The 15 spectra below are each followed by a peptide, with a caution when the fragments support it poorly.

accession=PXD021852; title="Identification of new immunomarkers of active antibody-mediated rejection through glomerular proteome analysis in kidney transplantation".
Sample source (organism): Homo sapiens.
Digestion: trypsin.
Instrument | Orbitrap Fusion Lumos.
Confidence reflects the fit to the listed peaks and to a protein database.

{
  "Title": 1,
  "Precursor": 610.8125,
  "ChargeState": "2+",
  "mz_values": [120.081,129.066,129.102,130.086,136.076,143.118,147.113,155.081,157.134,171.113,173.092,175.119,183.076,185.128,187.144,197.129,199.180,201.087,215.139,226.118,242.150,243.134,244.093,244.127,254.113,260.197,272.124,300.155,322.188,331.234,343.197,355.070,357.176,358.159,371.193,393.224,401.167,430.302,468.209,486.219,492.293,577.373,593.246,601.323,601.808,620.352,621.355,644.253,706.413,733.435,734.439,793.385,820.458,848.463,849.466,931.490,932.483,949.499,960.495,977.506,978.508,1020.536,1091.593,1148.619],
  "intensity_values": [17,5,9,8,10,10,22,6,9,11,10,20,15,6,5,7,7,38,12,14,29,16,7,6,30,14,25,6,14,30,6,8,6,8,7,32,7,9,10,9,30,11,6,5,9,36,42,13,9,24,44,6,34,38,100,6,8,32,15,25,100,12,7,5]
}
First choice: T[Formyl]AAENEFVALK [possible]; alternatively [Formyl]-TAAENEFVALK [possible]
Localization is not certain.
Protein: Keratin, type II cytoskeletal 75 (KRT75, O95678)
Fragment ions (best match): 201.087: b2; 820.458: y7; 949.499: y8; 331.234: y3; 254.113: b3-18; 272.124: b3; 147.113: y1; 120.081: Imm-F; 183.076: b2-18; 260.197: y2; 644.253: b6; 1020.536: y9; 577.373: y5; 173.092: a2; 430.302: y4; 601.808: precursor-18^2; 706.413: y6; 129.102: y1-18; 130.086: y1-17; 401.167: b4; 931.490: y8-18; 244.127: a3

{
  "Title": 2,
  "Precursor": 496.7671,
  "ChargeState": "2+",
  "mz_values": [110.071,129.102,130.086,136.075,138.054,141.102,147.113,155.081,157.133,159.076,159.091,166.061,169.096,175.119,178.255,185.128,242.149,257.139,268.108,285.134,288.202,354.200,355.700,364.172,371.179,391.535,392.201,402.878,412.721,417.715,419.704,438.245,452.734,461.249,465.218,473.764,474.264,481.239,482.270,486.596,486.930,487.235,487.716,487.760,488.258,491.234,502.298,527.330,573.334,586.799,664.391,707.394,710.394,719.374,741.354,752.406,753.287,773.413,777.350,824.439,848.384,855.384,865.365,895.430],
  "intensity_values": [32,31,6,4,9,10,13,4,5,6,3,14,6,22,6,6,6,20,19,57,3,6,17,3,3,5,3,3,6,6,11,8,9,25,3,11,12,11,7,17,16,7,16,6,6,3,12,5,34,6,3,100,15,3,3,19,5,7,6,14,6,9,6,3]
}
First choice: APNHAVVT[Formyl]R [probable]
Precursor mass error: -0.3 ppm
Backbone bonds with an ion: 6 of 8
Protein: Serotransferrin (TF, P02787)
Fragment ions: 573.334: y5; 110.071: Imm-H; 461.249: y8^2; 175.119: y1; 355.700: y6^2; 710.394: y6; 824.439: y7; 502.298: y4; 141.102: a2; 452.734: y8-17^2; 488.258: precursor-17^2; 487.760: precursor-18^2; 412.721: y7^2; 169.096: b2; 491.234: b5

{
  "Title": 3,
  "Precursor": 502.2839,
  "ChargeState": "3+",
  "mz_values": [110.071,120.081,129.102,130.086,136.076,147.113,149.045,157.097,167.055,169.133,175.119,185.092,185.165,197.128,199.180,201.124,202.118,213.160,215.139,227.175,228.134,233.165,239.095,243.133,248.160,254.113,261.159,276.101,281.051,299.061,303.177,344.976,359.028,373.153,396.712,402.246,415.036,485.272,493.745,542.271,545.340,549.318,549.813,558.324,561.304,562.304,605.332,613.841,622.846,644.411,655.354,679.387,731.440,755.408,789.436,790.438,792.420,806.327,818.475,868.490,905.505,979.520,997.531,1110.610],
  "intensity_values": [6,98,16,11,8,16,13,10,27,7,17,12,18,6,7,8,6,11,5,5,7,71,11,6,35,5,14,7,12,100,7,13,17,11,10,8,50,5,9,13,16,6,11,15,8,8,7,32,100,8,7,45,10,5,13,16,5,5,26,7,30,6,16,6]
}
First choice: FLEQQNK[Methyl]LLETK [unlikely]; alternatively FLEQQNKLLE[Methyl]TK [unlikely]
Localization is not certain.
Fragment ions (best match): 622.846: y10^2; 120.081: Imm-F; 233.165: a2; 679.387: y11^2; 248.160: y2; 613.841: y10-18^2; 147.113: y1; 129.102: y1-18; 558.324: y9^2; 261.159: b2; 130.086: y1-17; 549.813: y9-17^2; 199.180: int LL-28; 549.318: y9-18^2; 243.133: int LE; 215.139: int LE-28; 227.175: int LL

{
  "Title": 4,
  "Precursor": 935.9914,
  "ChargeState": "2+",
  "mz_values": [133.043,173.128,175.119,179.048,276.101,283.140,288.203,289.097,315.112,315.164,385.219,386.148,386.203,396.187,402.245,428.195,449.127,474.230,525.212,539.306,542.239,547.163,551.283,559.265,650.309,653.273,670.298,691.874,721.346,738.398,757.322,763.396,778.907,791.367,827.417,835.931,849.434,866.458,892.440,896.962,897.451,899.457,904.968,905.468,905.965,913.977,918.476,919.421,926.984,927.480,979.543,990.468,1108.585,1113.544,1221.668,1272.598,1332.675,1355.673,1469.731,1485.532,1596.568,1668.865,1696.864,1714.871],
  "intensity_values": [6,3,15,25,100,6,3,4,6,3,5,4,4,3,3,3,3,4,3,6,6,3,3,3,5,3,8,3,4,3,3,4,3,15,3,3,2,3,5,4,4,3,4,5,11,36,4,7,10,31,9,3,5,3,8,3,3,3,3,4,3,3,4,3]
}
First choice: TVNALEIELQAQHNLR plus a sodium ion in place of a proton (+21.982 Da), site not determined [probable]
Fragment ions: 927.480: precursor-17^2; 175.119: y1; 926.984: precursor-18^2; 979.543: y8; 1221.668: y10; 539.306: y4; 1108.585: y9; 892.440: b8; 650.309: b6; 385.219: y3-17; 1696.864: b15; 763.396: b7; 386.203: b4; 827.417: y14-17^2; 835.931: y14^2; 738.398: y6; 866.458: y7; 1355.673: y11-17; 1668.865: a15; 288.203: y2; 778.907: y13^2; 173.128: a2; 402.245: y3; 1332.675: b12; 315.164: b3; 1469.731: b13; 849.434: y7-17

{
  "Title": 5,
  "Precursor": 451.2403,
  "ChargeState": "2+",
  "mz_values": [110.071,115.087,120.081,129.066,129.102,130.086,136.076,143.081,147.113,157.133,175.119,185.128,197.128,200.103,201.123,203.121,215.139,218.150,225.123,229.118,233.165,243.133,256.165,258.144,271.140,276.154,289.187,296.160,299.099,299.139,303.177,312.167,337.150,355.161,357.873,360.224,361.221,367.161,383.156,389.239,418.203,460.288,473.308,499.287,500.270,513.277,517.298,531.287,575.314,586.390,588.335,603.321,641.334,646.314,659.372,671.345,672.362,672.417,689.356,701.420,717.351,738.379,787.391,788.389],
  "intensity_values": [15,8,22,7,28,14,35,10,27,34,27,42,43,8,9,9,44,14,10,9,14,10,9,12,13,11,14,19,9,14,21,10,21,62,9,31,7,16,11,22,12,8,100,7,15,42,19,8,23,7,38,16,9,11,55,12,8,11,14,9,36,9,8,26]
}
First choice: LAAS[Formyl]LDGAR [probable]
Precursor mass error: -0.5 ppm
Backbone bonds with an ion: 7 of 8
Protein: Laminin subunit alpha-5 (LAMA5, O15230)
Fragment ions: 513.277: y5-18; 185.128: b2; 717.351: y7; 157.133: a2; 175.119: y1; 788.389: y8; 303.177: y3; 418.203: y4; 646.314: y6; 256.165: b3; 531.287: y5

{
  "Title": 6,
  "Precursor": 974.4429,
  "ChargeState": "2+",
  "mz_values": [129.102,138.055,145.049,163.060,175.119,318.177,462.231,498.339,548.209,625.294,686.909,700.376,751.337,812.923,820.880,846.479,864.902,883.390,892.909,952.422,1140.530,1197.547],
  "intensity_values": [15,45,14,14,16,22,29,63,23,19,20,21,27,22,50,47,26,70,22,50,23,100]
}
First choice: YGSGGGSK[Carbamidomethyl]GGSISGGGYGSGGGK [possible]
Fragment ions: 1197.547: y15; 883.390: y11; 820.880: y20^2; 462.231: y6; 751.337: b8; 1140.530: y14; 548.209: b7-18; 892.909: y22^2; 318.177: y4; 625.294: y7; 129.102: y1-18

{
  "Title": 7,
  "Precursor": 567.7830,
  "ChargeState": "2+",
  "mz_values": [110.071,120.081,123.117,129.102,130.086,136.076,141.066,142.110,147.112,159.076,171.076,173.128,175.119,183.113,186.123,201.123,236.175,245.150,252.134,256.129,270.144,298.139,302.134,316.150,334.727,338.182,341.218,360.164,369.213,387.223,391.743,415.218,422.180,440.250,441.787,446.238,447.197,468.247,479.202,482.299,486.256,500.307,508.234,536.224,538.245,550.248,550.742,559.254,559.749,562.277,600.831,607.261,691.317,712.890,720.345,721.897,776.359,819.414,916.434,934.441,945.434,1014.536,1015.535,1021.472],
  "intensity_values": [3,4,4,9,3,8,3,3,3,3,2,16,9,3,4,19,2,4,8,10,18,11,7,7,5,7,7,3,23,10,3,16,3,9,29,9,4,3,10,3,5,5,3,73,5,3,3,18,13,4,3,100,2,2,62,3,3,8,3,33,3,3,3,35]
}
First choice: ISS[Formyl]VLAGGSC[Carbamidomethyl]R [probable]
Precursor mass error: +1.4 ppm
Backbone bonds with an ion: 9 of 10
Fragment ions: 607.261: y6; 536.224: y5; 720.345: y7; 1021.472: y10; 934.441: y9; 201.123: b2; 415.218: b4; 173.128: a2; 298.139: b3-18; 387.223: a4; 479.202: y4; 175.119: y1; 819.414: y8; 316.150: b3; 302.134: int SS[Formyl]V; 341.218: int VLAG; 422.180: y3; 916.434: y9-18; 183.113: b2-18

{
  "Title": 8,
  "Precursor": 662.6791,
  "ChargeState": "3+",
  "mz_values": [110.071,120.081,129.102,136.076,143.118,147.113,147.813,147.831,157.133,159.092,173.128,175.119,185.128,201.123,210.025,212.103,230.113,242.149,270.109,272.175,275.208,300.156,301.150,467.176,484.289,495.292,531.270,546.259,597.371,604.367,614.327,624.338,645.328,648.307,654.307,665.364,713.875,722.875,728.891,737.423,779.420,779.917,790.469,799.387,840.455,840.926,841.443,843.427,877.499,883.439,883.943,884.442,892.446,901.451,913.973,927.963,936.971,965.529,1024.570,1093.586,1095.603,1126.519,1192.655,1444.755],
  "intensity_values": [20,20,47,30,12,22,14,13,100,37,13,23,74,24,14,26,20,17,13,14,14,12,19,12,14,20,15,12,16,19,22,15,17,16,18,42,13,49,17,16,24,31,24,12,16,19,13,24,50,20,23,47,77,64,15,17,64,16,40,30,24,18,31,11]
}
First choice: LAS[Formyl]ELDHVQEVLEGYKK [probable]
Precursor mass error: +2.5 ppm
Backbone bonds with an ion: 14 of 16
Fragment ions: 157.133: a2; 892.446: y15-18^2; 185.128: b2; 901.451: y15^2; 936.971: y16^2; 722.875: y12^2; 129.102: y1-18; 665.364: y11^2; 1192.655: y10; 779.917: y13^2 13C; 136.076: Imm-Y; 1093.586: y9; 779.420: y13^2; 147.113: y1; 495.292: y4; 110.071: Imm-H; 927.963: y16-18^2; 737.423: y6; 965.529: y8; 624.338: y5; 275.208: y2; 713.875: y12-18^2; 300.156: b3; 1444.755: y12

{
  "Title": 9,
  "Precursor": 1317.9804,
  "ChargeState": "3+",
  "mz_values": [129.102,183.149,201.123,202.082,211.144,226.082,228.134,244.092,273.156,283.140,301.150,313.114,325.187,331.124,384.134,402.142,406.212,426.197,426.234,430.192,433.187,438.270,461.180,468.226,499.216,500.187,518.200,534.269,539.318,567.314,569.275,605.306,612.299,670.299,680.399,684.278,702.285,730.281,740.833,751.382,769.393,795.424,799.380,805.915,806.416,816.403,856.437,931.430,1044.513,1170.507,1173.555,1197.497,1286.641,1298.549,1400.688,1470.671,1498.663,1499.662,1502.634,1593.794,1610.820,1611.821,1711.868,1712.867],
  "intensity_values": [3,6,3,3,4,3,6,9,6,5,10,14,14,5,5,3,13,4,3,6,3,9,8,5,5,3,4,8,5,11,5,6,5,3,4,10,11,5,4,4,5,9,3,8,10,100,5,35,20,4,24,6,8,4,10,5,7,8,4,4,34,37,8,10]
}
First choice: SGGVC[Carbamidomethyl]GPS[Formyl]PPC[Carbamidomethyl]ITTVSVNESLLTPLNLEIDPNAQC[Carbamidomethyl]VK [likely]
Fragment ions: 816.403: y7; 1611.821: y29^2; 931.430: y8; 1610.820: y14; 1173.555: y10; 1044.513: y9; 325.187: int PLN; 313.114: int NES-18; 406.212: y3; 567.314: int PLNLE; 702.285: a8; 301.150: b4; 1400.688: y12; 806.416: y14^2 13C; 1712.867: y15 13C; 438.270: int PLNL; 244.092: int NE; 1286.641: y11; 461.180: b5; 805.915: y14^2; 534.269: y4; 1499.662: b15 13C; 1711.868: y15; 1498.663: b15; 605.306: y5; 1197.497: b12; 430.192: int SVNE; 183.149: int PL-28; 273.156: a4; 228.134: int LN; 331.124: int NES; 856.437: y15^2; 730.281: b8; 569.275: int PPC[Carbamidomethyl]IT; 283.140: b4-18; 1470.671: a15; 468.226: int PPC[Carbamidomethyl]I; 1298.549: b13; 211.144: int PL; 1593.794: y14-17; 518.200: b6; 680.399: int PLNLEI; 799.380: y7-17; 433.187: a5; 202.082: b3; 226.082: int NE-18; 129.102: y1-18; 426.234: int TPLN; 670.299: int PNAQC[Carbamidomethyl]V; 500.187: b6-18; 201.123: int TV

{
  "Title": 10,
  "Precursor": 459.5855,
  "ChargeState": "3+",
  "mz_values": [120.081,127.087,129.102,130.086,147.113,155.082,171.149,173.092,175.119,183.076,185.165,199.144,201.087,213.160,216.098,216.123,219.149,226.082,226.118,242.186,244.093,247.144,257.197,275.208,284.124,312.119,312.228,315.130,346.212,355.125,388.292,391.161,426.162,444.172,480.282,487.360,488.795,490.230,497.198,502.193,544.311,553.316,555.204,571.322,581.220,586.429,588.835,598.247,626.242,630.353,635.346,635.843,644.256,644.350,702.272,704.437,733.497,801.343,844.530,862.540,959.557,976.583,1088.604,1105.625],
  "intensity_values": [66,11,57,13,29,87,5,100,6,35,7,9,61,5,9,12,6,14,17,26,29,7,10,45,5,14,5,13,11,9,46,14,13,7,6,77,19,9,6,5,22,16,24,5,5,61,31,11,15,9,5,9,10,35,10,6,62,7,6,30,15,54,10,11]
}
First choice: [Formyl]-TAAENEFVVLKK [likely]; alternatively T[Formyl]AAENEFVVLKK [unlikely]
Localization is not certain.
Fragment ions (best match): 173.092: a2; 487.360: y4; 120.081: Imm-F; 733.497: y6; 586.429: y5; 201.087: b2; 129.102: y1-18; 976.583: y8; 388.292: y3; 275.208: y2; 183.076: b2-18; 588.835: y10^2; 862.540: y7; 147.113: y1; 244.093: int EN; 242.186: int LK; 544.311: y9-18^2; 488.795: y8^2; 553.316: y9^2; 626.242: b6-18; 959.557: y8-17; 226.082: int EN-18; 391.161: int NEF; 130.086: y1-17; 315.130: int AEN; 346.212: int FVV; 1105.625: y9; 257.197: y2-18; 644.256: b6; 1088.604: y9-17; 490.230: int NEFV; 216.098: int EN-28; 199.144: int VV; 444.172: int AENE; 185.165: int VL-28; 247.144: int FV; 844.530: y7-18; 497.198: b5-18; 480.282: y8-17^2; 219.149: int FV-28; 213.160: int VL; 171.149: int VV-28; 312.228: int VVL

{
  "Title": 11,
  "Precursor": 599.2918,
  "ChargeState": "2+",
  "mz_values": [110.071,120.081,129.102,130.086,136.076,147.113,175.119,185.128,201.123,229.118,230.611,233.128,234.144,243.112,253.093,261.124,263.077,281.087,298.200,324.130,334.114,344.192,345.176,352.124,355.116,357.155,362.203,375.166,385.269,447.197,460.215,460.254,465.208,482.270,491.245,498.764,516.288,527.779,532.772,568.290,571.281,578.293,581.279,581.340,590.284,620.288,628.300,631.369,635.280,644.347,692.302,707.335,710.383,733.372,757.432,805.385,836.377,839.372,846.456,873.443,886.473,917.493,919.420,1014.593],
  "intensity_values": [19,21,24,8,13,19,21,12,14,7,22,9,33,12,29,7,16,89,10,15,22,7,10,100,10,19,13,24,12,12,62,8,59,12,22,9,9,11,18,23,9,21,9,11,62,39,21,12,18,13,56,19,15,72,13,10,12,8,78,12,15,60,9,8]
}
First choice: [Formyl]-DHALLEEQSK [probable]
Precursor mass error: +1.4 ppm
Backbone bonds with an ion: 9 of 9
Protein: Alpha-actinin-4 (ACTN4, O43707)
Fragment ions: 352.124: b3; 281.087: b2; 846.456: y7; 733.372: y6; 590.284: precursor-18^2; 917.493: y8; 465.208: b4; 620.288: y5; 234.144: y2; 253.093: a2; 129.102: y1-18; 334.114: b3-18; 491.245: y4; 578.293: b5; 147.113: y1; 707.335: b6; 110.071: Imm-H; 263.077: b2-18; 324.130: a3; 362.203: y3; 185.128: int AL; 836.377: b7; 447.197: b4-18; 527.779: y9^2; 345.176: y3-17; 130.086: y1-17; 344.192: y3-18

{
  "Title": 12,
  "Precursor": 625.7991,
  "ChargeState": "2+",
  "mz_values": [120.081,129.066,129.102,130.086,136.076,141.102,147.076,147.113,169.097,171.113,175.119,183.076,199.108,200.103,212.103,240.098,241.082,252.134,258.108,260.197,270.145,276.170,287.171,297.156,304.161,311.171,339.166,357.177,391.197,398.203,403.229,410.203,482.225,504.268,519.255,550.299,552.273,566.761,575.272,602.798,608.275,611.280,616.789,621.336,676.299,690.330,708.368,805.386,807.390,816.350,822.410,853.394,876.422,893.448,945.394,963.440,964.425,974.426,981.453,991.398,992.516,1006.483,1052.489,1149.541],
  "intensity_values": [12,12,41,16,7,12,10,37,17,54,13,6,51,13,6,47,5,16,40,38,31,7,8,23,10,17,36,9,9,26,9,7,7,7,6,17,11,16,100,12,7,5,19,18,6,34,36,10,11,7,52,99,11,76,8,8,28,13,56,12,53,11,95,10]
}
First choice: TPAQYDAS[Formyl]ELK [probable]
Precursor mass error: +0.8 ppm
Backbone bonds with an ion: 9 of 10
Fragment ions: 575.272: y10^2; 853.394: y7; 1052.489: y9; 981.453: y8; 171.113: a2; 199.108: b2; 129.102: y1-18; 260.197: y2; 147.113: y1; 690.330: y6; 270.145: b3; 964.425: y8-17; 398.203: b4; 297.156: int PAQ; 616.789: precursor-18^2; 169.097: int PA; 566.761: y10-17^2; 130.086: y1-17; 252.134: b3-18; 200.103: int AQ; 991.398: b9; 141.102: int PA-28; 1149.541: y10; 963.440: y8-18; 136.076: Imm-Y; 504.268: y4; 482.225: y8-18^2; 676.299: b6

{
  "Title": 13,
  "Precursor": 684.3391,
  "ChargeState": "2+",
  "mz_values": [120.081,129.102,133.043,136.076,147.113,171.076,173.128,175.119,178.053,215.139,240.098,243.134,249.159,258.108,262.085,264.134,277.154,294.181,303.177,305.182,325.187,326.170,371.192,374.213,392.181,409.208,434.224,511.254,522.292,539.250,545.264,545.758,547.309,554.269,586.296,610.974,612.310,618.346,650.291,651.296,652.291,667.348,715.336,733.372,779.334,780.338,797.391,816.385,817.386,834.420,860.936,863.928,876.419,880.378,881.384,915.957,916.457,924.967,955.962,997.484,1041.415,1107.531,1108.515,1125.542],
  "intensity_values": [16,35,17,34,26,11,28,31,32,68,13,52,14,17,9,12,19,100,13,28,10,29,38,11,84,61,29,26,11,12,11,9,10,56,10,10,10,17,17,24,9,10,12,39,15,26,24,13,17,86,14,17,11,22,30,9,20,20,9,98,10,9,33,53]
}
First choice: LEQYTS[Formyl]AIEGTK [probable]
Precursor mass error: +1.5 ppm
Backbone bonds with an ion: 9 of 11
Protein: Caldesmon (CALD1, Q05682)
Fragment ions: 997.484: y9; 834.420: y8; 215.139: a2; 554.269: y10-18^2; 1125.542: y10; 243.134: b2; 733.372: y7; 371.192: b3; 129.102: y1-18; 136.076: Imm-Y; 1108.515: y10-17; 434.224: y4; 305.182: y3; 147.113: y1; 618.346: y6; 817.386: y8-17; 258.108: int EQ; 240.098: int EQ-18; 547.309: y5; 1107.531: y10-18

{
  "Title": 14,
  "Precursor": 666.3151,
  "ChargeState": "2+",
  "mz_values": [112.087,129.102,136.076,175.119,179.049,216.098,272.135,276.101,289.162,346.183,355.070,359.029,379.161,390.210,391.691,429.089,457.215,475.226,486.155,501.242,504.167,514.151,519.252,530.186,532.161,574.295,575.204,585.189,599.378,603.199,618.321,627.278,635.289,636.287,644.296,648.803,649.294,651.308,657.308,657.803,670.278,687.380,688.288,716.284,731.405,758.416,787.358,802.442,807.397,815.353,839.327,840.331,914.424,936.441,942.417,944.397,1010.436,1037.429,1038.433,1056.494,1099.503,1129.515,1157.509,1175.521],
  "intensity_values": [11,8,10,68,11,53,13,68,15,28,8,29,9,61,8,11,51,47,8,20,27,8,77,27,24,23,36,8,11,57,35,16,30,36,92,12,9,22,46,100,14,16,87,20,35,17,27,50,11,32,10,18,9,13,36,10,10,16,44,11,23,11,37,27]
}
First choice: SQYEALVETNR with a sodium ion in place of a proton (+21.982 Da) (unlocalised) [probable]
Fragment ions: 657.803: precursor-17^2; 519.252: y4; 175.119: y1; 390.210: y3; 216.098: b2; 802.442: y7; 657.308: precursor-18^2; 1157.509: b10; 942.417: b8; 618.321: y5; 731.405: y6; 530.186: b4; 1099.503: y9-17; 501.242: y4-18; 289.162: y2; 272.135: y2-17; 936.441: y8-17; 1129.515: a10; 112.087: Imm-R-17; 136.076: Imm-Y; 914.424: a8; 379.161: b3

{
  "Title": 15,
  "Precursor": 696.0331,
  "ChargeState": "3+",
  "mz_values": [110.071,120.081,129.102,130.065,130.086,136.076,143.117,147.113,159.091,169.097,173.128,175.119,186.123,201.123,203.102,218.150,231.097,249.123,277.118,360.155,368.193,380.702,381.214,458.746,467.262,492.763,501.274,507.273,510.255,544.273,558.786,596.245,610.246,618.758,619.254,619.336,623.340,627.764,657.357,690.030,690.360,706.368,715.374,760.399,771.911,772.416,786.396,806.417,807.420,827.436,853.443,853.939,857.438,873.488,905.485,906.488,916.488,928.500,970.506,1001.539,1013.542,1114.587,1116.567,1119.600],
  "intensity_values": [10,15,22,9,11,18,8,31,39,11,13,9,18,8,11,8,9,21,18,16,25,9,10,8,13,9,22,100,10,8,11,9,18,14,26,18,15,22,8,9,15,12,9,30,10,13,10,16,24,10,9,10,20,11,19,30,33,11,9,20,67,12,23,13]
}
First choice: TEK[Carbamidomethyl]QLEAIDQLHLEYAK [likely]
Fragment ions: 147.113: y1; 760.399: y6; 1116.567: y9; 129.102: y1-18; 501.274: y8^2; 1001.539: y8; 857.438: b7; 619.336: y15^3; 136.076: Imm-Y; 623.340: y5; 690.360: precursor-17^3; 772.416: y13^2 13C; 706.368: y12-18^2; 203.102: a2; 928.500: y15^2; 873.488: y7; 130.086: y1-17; 558.786: y9^2; 110.071: Imm-H; 510.255: y4; 853.939: b14^2 13C; 786.396: b6; 381.214: y3; 827.436: y14-17^2; 771.911: y13^2; 492.763: y8-17^2; 380.702: y6^2; 231.097: b2; 690.030: precursor-18^3; 715.374: y12^2; 853.443: b14^2; 657.357: b5; 201.123: y2-17; 218.150: y2; 544.273: b4